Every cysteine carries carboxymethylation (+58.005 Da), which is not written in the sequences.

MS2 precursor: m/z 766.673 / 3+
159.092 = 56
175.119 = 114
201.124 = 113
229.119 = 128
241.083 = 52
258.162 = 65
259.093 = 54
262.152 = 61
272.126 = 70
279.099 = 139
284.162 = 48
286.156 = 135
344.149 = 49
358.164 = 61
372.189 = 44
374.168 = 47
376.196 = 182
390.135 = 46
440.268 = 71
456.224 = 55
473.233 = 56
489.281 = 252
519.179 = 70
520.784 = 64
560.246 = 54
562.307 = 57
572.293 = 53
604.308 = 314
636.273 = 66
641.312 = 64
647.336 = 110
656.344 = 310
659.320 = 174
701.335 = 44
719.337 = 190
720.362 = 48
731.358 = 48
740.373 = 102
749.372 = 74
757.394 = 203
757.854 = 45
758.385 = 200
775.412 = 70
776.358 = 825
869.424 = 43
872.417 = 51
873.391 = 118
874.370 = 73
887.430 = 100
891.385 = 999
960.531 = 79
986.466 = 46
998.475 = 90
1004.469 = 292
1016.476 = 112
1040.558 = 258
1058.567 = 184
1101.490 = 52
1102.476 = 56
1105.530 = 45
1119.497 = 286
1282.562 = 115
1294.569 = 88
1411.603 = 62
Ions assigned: y1 +R = 175.12 | y2 +S = 262.15 | y3 +N = 376.20 | y4 +I = 489.28 | y5 +D = 604.31 | y6 +D = 719.34 | y7 +G = 776.36 | y8 +D = 891.39 | y9 +L = 1004.47 | y10 +D = 1119.50 | y10++ = 560.25 | y11 +Y = 1282.56 | y12 +E = 1411.60 | b2 +VW = 286.16 | b6 = 659.32 | b7 +V = 758.39 | b8 +E = 887.43 | b9 +E = 1016.48 | b11 +YD = 1294.57 | y9-H2O = 986.47 | y10-H2O = 1101.49 | y10-NH3 = 1102.48 | b4-H2O = 456.22 | b6-H2O = 641.31 | b7-H2O = 740.37 | b8-H2O = 869.42 | a2 = 258.16 | internal VE-CO = 201.12 | internal VE = 229.12 | internal EE-H2O = 241.08 | internal EE = 259.09 | internal YD = 279.10 | internal DLD = 344.15 | internal VEE = 358.16 | internal SGQV = 372.19 | internal TSGQ = 374.17 | W immonium = 159.09
Assignment: VWTSGQVEEYDLDGDDINSR
Reliability: 90%
Formula: C97H144N26O39
Calculated mass: 2297.0084 Da
Intensity explained: 70%
Precursor neutral mass: 2296.997 Da

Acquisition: The biological source of the sample is Sus scrofa. Recorded for this sample: material: vocal fold; treatment: decellularized. The protein sample was treated with trypsin for digestion. Spectrometer: Orbitrap Fusion.